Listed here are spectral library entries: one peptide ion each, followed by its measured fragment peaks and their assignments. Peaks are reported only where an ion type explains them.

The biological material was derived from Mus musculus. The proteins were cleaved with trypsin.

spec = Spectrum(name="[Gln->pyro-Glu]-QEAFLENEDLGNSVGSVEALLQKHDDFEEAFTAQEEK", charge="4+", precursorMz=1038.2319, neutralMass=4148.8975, peaks=[(102.055,4,"imm E"),(110.072,4,"imm H"),(120.081,100,"imm F"),(129.102,9,"y1-18"),(147.112,7,"y1"),(191.117,7,"int(AF-28)"),(219.113,4,"int(AF)"),(233.164,6,"int(FL-28)"),(243.133,10,"int(LE)"),(244.093,12,"int(EN)"),(258.144,4,"y2-18"),(261.159,6,"int(FL)"),(284.125,4,"a3"),(312.118,23,"b3"),(357.174,4,"int(LEN)"),(359.119,10,"int(NED)"),(390.202,4,"int(FLE)"),(431.192,33,"a4"),(459.186,52,"b4"),(488.161,3,"int(ENED)"),(533.258,6,"y4"),(544.274,5,"a5"),(572.270,14,"b5"),(604.293,7,"y5"),(705.343,10,"y6"),(852.409,6,"y7"),(874.422,5,"y23^3"),(912.418,4,"y15^2"),(923.440,7,"y8"),(944.396,5,"b8"),(976.431,4,"y16^2"),(993.472,5,"y27^3"),(1032.986,5,"y17^2"),(1033.478,8,"b28^3"),(1052.496,4,"y9"),(1069.517,5,"y29^3"),(1089.520,5,"y18^2"),(1125.041,4,"y19^2"),(1181.535,6,"y10"),(1189.563,8,"y20^2"),(1193.558,5,"y32^3"),(1282.624,5,"y22^2"),(1311.117,31,"y23^2"),(1328.600,6,"y11"),(1360.658,8,"y24^2"),(1404.171,7,"y25^2"),(1443.647,4,"y12"),(1481.206,5,"y27-17^2"),(1489.709,15,"y27^2"),(1546.262,3,"y28^2"),(1558.640,4,"y13"),(1695.725,5,"y14")])
Chance of being right: 99%

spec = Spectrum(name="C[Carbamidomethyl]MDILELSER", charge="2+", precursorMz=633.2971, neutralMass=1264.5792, peaks=[(102.055,10,"imm E"),(104.053,8,"imm M"),(112.087,5,"imm R-17"),(133.043,24,"a1"),(158.092,9,"y1-17"),(175.119,48,"y1"),(264.083,41,"a2"),(292.077,23,"b2"),(304.163,4,"y2"),(374.168,6,"y3-17"),(389.097,6,"b3-18"),(391.197,13,"y3"),(407.105,74,"b3"),(492.191,9,"a4"),(504.278,28,"y4"),(520.189,9,"b4"),(615.313,6,"y5-18"),(746.404,86,"y6"),(859.486,38,"y7"),(974.514,100,"y8"),(1105.559,11,"y9")])
Chance of being right: 99%

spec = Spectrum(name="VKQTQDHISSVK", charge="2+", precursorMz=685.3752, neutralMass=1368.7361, peaks=[(129.102,100,"y1-18"),(130.086,8,"y1-17"),(147.113,21,"y1"),(228.171,19,"b2"),(246.180,5,"y2"),(333.212,9,"y3"),(338.217,4,"b3-18"),(356.228,17,"b3"),(420.247,19,"y4"),(533.329,6,"y5"),(553.779,12,"b10-18^2"),(562.792,21,"b10^2"),(563.279,19,"y10-17^2"),(571.790,9,"y10^2"),(626.829,7,"y11-18^2"),(635.836,30,"y11^2"),(670.388,16,"y6"),(676.364,9,"prec-18^2"),(700.352,4,"b6"),(785.415,9,"y7"),(913.467,9,"y8"),(950.503,6,"b8"),(996.500,7,"y9-18"),(1014.519,38,"y9"),(1124.560,14,"b10"),(1125.553,19,"y10-17"),(1142.579,28,"y10"),(1223.624,6,"b11")])
Chance of being right: 99%

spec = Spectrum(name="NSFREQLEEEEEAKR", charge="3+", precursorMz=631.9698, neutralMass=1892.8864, peaks=[(101.071,8,"imm Q"),(102.055,47,"imm E"),(120.081,23,"imm F"),(174.087,21,"a2"),(175.119,68,"y1"),(202.081,13,"b2"),(225.123,82,"int(LE-18)"),(231.096,9,"int(EE-28)"),(241.081,19,"int(EE-18)"),(242.149,10,"int(QL)"),(243.134,11,"int(LE)"),(259.091,17,"int(EE)"),(303.212,13,"y2"),(307.665,14,"y5-18^2"),(317.649,6,"b5^2"),(372.185,16,"y6-18^2"),(374.251,25,"y3"),(381.194,7,"y6^2"),(381.682,10,"b6^2"),(436.704,9,"y7-18^2"),(438.216,6,"b7^2"),(445.711,7,"y7^2"),(501.227,8,"y8-18^2"),(503.294,35,"y4"),(614.334,33,"y5-18"),(615.317,27,"y5-17"),(626.298,23,"prec-17^3"),(634.297,6,"b5"),(743.362,12,"y6-18"),(744.349,10,"b6-18"),(745.326,13,"b6-17"),(761.378,65,"y6"),(762.357,64,"b6"),(773.377,8,"y12^2"),(837.902,6,"y13-18^2"),(838.395,7,"y13-17^2"),(846.914,32,"y13^2"),(858.405,7,"b7-17"),(872.415,20,"y7-18"),(873.406,10,"y7-17"),(875.433,35,"b7"),(881.924,8,"y14-17^2"),(890.422,100,"y7"),(987.442,8,"b8-17"),(1001.451,15,"y8-18"),(1004.482,27,"b8"),(1019.462,39,"y8"),(1132.545,8,"y9"),(1133.525,13,"b9")])
Chance of being right: 99%

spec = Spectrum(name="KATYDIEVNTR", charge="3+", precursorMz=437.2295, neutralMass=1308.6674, peaks=[(102.055,49,"imm E"),(112.087,6,"imm R-17"),(136.076,29,"imm Y"),(158.092,9,"y1-17"),(175.119,79,"y1"),(183.113,24,"b2-17"),(200.139,30,"b2"),(259.140,9,"y2-17"),(276.168,14,"y2"),(301.188,6,"b3"),(373.184,19,"y3-17"),(380.145,9,"int(TYD)"),(390.209,63,"y3"),(451.185,6,"int(ATYD)"),(464.249,12,"b4"),(489.278,100,"y4"),(561.266,18,"b5-18"),(579.276,82,"b5"),(600.312,30,"y5-18"),(618.320,76,"y5"),(664.365,6,"a6"),(674.354,6,"b6-18"),(675.333,21,"b6-17"),(692.362,28,"b6"),(821.400,11,"b7")])
Chance of being right: 99%